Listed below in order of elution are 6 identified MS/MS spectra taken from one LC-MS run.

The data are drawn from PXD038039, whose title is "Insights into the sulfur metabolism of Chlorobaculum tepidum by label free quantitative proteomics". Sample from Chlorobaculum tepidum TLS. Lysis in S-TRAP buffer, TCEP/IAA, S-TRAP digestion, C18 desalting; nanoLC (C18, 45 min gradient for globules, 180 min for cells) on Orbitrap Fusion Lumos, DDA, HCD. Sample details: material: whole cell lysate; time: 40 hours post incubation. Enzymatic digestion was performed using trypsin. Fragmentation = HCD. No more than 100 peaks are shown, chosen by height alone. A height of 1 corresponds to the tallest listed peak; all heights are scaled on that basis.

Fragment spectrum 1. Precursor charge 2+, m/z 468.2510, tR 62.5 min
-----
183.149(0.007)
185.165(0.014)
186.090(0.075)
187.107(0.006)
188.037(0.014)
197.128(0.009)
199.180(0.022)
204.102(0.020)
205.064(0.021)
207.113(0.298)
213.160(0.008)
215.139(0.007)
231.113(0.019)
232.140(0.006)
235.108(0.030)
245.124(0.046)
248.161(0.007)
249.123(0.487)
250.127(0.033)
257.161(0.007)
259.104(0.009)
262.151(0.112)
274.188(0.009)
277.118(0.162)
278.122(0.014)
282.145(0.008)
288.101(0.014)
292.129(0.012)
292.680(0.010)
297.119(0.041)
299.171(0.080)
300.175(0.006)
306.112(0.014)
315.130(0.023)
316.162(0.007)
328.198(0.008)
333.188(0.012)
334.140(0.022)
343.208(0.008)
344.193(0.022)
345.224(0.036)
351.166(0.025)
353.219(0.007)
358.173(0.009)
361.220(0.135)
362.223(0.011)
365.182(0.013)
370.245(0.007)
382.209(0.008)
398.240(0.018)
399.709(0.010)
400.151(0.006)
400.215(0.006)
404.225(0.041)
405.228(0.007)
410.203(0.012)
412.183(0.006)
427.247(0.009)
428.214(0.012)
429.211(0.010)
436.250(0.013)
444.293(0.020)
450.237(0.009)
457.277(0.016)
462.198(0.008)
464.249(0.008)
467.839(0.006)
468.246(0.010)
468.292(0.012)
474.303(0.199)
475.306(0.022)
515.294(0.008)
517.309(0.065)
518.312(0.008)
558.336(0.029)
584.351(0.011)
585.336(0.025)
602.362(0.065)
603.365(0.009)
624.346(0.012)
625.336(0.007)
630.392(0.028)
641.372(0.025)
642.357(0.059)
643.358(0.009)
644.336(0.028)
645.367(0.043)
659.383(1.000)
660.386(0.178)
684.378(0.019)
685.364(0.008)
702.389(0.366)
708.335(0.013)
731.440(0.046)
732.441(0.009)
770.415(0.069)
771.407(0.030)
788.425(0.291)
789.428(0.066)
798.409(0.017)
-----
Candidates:
1. FEGQLVSR, 99%
Formula: C41H66N12O13
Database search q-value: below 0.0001
Labelled peaks:
* 185.165 = LV-CO internal
* 187.107 = VS internal
* 213.160 = LV internal
* 245.124 = y2-NH3
* 249.123 = a2
* 250.127 = a2 isotope
* 259.104 = b2-H2O
* 262.151 = y2
* 277.118 = b2
* 278.122 = b2 isotope
* 292.680 = y5-H2O 2+
* 297.119 = EGQ-H2O internal
* 299.171 = GQL internal
* 300.175 = GQL internal isotope
* 315.130 = EGQ internal
* 334.140 = b3
* 343.208 = y3-H2O
* 344.193 = y3-NH3
* 361.220 = y3
* 362.223 = y3 isotope
* 398.240 = GQLV internal
* 428.214 = EGQL internal
* 457.277 = y4-NH3
* 462.198 = b4
* 474.303 = y4
* 475.306 = y4 isotope
* 584.351 = y5-H2O
* 585.336 = y5-NH3
* 602.362 = y5
* 603.365 = y5 isotope
* 641.372 = y6-H2O
* 642.357 = y6-NH3
* 643.358 = y6-NH3 isotope
* 659.383 = y6
* 660.386 = y6 isotope
* 770.415 = y7-H2O
* 771.407 = y7-NH3
* 788.425 = y7
* 789.428 = y7 isotope
Likely also present: SFGSNVAVR (2+, m/z 468.75): b2 235.108, y2 274.188, b3 292.129, y3 345.224, y4 444.293, y5 558.336, y6 645.367, y7 702.389

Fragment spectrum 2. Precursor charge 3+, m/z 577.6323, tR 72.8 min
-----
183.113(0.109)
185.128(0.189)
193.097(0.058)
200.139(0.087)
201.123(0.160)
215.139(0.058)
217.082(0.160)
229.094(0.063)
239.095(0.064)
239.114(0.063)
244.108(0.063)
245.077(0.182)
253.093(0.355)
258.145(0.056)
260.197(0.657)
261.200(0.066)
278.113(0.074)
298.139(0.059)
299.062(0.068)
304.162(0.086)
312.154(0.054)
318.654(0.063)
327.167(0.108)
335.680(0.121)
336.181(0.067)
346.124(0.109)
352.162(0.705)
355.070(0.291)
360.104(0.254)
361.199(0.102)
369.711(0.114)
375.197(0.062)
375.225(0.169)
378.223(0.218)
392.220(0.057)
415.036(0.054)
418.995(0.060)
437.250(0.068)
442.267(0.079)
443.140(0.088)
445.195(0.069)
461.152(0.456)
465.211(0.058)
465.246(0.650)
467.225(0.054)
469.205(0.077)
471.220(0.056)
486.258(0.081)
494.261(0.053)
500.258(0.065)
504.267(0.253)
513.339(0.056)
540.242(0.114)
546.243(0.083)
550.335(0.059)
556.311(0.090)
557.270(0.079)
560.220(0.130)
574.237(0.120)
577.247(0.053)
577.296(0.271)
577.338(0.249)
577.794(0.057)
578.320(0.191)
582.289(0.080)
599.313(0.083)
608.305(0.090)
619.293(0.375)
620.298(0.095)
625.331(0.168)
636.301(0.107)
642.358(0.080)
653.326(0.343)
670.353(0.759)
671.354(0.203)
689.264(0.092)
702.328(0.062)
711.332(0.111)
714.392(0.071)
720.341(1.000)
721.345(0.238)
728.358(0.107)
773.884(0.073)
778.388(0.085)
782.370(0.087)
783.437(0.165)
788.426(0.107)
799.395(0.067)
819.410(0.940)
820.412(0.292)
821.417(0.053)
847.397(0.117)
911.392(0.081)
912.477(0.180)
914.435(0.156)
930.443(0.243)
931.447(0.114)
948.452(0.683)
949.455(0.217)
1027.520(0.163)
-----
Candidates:
1. IAKENNLEVTDEDIK, 99%
Formula: C73H123N19O29
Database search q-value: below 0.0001
Labelled peaks:
* 183.113 = VT-H2O internal
* 185.128 = b2
* 200.139 = AK internal
* 201.123 = VT internal
* 217.082 = TD internal
* 229.094 = NN internal
* 245.077 = DE internal
* 258.145 = KE internal
* 260.197 = y2
* 261.200 = y2 isotope
* 327.167 = b6-NH3 2+
* 335.680 = b6 2+
* 336.181 = b6 2+ isotope
* 346.124 = TDE internal
* 352.162 = y6-NH3 2+
* 360.104 = DED internal
* 375.225 = y3
* 392.220 = b7 2+
* 442.267 = b4
* 445.195 = EVTD internal
* 461.152 = TDED internal
* 471.220 = ENNL internal
* 486.258 = y4-H2O
* 504.267 = y4
* 556.311 = b5
* 619.293 = y5
* 620.298 = y5 isotope
* 642.358 = a6
* 653.326 = b6-NH3
* 670.353 = b6
* 671.354 = b6 isotope
* 702.328 = y6-H2O
* 720.341 = y6
* 721.345 = y6 isotope
* 773.884 = y13 2+
* 783.437 = b7
* 819.410 = y7
* 820.412 = y7 isotope
* 821.417 = y7 2nd isotope
* 912.477 = b8
* 930.443 = y8-H2O
* 931.447 = y8-H2O isotope
* 948.452 = y8
* 949.455 = y8 isotope

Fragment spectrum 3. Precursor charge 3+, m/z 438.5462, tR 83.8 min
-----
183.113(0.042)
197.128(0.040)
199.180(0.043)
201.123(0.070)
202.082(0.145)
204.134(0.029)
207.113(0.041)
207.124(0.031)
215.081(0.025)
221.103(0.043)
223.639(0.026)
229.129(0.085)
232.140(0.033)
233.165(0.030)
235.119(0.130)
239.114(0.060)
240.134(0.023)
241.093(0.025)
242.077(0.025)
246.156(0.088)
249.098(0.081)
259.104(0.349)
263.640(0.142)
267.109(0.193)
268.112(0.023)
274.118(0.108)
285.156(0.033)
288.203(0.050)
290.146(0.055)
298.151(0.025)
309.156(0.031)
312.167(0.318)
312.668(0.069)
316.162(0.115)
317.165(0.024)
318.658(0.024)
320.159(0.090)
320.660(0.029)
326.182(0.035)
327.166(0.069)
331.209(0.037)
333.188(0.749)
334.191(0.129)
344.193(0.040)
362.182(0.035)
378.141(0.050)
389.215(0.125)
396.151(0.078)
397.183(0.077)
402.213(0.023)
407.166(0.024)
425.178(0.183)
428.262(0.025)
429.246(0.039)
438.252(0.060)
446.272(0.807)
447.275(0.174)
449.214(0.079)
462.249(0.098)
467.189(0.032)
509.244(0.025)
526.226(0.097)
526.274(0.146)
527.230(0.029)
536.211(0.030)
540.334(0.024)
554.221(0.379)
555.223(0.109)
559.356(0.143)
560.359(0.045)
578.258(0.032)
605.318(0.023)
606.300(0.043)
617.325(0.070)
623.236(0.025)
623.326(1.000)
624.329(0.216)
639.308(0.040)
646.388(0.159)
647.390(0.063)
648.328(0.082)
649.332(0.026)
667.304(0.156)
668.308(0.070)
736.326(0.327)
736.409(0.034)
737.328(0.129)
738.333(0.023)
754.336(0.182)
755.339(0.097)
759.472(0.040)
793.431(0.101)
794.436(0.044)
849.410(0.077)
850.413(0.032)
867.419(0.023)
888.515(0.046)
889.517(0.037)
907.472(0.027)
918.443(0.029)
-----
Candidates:
1. DGFSNGLPHVDR, 99%
Formula: C56H84N18O19
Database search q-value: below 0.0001
Labelled peaks:
* 241.093 = SNG-H2O internal
* 259.104 = SNG internal
* 263.640 = y4 2+
* 285.156 = NGL internal
* 290.146 = y2
* 312.167 = y5 2+
* 312.668 = y5 2+ isotope
* 389.215 = y3
* 447.275 = LPHV internal
* 449.214 = PHVD internal
* 509.244 = y4-NH3
* 526.274 = y4
* 605.318 = y5-H2O
* 606.300 = y5-NH3
* 623.326 = y5
* 624.329 = y5 isotope
* 736.409 = y6
* 793.431 = y7
* 794.436 = y7 isotope
* 907.472 = y8
Likely also present: SAEHEISIISAR (3+, m/z 438.23): y2 246.156, y3 333.188, b4 425.178, y4 446.272, b5 554.221, y5 559.356, y6 646.388, b6 667.304, b7 754.336, y7 759.472, b8 867.419, y8 888.515

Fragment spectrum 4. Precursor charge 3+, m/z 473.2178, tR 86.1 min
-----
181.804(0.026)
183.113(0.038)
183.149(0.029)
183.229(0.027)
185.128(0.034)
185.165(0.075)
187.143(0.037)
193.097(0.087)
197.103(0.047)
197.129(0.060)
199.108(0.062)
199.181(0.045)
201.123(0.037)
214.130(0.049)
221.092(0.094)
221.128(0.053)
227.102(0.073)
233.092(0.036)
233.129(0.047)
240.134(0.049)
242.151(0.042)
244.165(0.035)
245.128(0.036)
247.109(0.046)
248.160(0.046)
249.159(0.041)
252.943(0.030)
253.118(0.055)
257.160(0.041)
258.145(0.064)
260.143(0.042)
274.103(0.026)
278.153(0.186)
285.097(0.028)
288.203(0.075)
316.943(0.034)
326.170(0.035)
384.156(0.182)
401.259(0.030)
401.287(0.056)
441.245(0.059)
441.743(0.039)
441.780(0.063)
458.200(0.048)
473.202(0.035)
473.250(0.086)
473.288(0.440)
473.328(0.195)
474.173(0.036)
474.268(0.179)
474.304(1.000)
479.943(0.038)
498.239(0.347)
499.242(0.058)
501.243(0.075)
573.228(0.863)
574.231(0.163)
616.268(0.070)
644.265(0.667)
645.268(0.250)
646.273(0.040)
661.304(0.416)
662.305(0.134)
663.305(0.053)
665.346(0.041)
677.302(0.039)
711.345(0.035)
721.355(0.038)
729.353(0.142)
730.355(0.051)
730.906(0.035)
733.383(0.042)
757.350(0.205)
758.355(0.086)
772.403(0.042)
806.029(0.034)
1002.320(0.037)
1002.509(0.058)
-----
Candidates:
1. GRDEDALYGYMK, 99%
Formula: C61H92N16O21S
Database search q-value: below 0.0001
Labelled peaks:
* 185.128 = AL internal
* 197.103 = b2-NH3
* 214.130 = b2
* 221.092 = b4-NH3 2+
* 260.143 = y2-H2O
* 278.153 = y2
* 384.156 = YGY internal
* 458.200 = b4
* 498.239 = y4
* 499.242 = y4 isotope
* 573.228 = b5
* 574.231 = b5 isotope
* 616.268 = a6
* 644.265 = b6
* 645.268 = b6 isotope
* 646.273 = b6 2nd isotope
* 661.304 = y5
* 662.305 = y5 isotope
* 663.305 = y5 2nd isotope
* 729.353 = a7
* 730.355 = a7 isotope
* 757.350 = b7
* 758.355 = b7 isotope

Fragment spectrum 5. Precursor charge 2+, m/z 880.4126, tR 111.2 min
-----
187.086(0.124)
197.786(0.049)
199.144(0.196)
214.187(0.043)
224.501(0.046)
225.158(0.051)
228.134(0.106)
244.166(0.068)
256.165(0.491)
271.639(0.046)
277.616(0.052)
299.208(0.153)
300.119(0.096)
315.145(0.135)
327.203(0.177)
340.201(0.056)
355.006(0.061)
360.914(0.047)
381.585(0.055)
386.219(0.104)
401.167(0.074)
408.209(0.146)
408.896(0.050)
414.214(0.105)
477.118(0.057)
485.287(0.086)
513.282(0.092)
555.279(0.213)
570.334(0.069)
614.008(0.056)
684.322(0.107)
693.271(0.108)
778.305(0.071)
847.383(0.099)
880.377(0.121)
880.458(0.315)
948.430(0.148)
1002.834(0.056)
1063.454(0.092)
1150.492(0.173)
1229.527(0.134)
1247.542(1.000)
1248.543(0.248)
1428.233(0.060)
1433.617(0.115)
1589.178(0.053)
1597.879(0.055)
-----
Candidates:
1. VVGAWPSDTYEFSSSK, 99%
Formula: C80H114N18O27
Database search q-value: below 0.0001
Labelled peaks:
* 199.144 = b2
* 228.134 = VGA internal
* 256.165 = b3
* 299.208 = a4
* 300.119 = PSD internal
* 315.145 = GAW internal
* 327.203 = b4
* 401.167 = PSDT internal
* 408.209 = y4
* 414.214 = VGAW internal
* 485.287 = a5
* 513.282 = b5
* 555.279 = y5
* 684.322 = y6
* 693.271 = PSDTYE internal
* 847.383 = y7
* 948.430 = y8
* 1063.454 = y9
* 1150.492 = y10
* 1229.527 = y11-H2O
* 1247.542 = y11
* 1248.543 = y11 isotope
* 1433.617 = y12

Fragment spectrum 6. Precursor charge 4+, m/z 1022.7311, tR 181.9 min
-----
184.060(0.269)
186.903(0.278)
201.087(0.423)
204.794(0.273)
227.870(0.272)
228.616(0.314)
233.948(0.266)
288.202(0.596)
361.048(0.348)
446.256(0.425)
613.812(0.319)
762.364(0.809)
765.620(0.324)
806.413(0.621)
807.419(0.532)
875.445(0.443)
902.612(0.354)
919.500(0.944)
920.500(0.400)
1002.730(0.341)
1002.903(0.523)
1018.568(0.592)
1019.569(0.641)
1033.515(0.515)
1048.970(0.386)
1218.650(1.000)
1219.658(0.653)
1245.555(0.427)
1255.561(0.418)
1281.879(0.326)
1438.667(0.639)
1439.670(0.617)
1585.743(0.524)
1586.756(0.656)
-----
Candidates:
1. AEVLHQQLVEAVAETDEELM[Oxidation]NHFFEEGTLTEDELR, 90%
Formula: C176H271N45O65S
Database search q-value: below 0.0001
Labelled peaks:
* 201.087 = b2
* 288.202 = y2
* 762.364 = y6
* 806.413 = b7
* 807.419 = b7 isotope
* 875.445 = y7
* 919.500 = b8
* 920.500 = b8 isotope
* 1018.568 = b9
* 1019.569 = b9 isotope
* 1033.515 = y9
* 1218.650 = b11
* 1219.658 = b11 isotope
* 1438.667 = y12
* 1439.670 = y12 isotope
* 1585.743 = y13
* 1586.756 = y13 isotope